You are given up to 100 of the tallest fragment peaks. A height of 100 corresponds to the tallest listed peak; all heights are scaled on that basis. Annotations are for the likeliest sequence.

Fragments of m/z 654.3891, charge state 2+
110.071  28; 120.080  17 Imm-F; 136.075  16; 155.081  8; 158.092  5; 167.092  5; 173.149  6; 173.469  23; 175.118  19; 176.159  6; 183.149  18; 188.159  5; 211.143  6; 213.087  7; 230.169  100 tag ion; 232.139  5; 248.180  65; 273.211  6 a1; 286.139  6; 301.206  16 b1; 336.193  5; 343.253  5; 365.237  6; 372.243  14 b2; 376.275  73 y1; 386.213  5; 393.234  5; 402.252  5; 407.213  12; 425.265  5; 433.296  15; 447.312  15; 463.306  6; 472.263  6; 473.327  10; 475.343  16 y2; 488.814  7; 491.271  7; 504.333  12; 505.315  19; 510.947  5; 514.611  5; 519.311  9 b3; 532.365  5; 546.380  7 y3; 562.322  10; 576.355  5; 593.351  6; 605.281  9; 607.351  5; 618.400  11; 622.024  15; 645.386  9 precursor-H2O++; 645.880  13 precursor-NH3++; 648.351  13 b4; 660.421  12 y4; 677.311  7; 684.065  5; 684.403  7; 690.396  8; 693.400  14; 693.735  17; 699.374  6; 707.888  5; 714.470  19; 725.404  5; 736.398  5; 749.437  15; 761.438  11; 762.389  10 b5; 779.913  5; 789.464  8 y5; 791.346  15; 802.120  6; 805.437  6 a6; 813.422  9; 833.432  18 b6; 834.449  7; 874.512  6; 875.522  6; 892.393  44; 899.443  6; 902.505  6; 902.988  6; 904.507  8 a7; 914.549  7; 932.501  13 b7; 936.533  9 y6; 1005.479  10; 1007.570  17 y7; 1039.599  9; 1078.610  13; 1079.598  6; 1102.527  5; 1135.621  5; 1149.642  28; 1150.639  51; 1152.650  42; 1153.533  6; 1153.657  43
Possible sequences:
#1 [TMT6plex]-AAFENAVK[TMT6plex], very high
Modified residues: a TMT 6/10/11-plex tag on the N-terminus and a TMT 6/10/11-plex tag on K8; Molecular formula: C54[13C]8H100N12[15N]2O16; Share of listed intensity explained: 30%; Backbone bonds with an ion: 7 of 7; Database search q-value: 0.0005; Species: Chaetomium thermophilum; Stretches of unproven order: none

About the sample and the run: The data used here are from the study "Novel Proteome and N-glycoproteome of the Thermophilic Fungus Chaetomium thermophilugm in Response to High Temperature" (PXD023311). Derived from Thermochaetoides thermophila. Experimental condition: strain: CGMCC 3.17990; material: mycelium; medium: CCM medium; time: 3 days growth; temperature: 30, 50 and 55 °C mixed in one TMT set; fraction: 5. Enzyme used for proteolysis: trypsin. Spectra from Q Exactive Plus, fragmentation method HCD.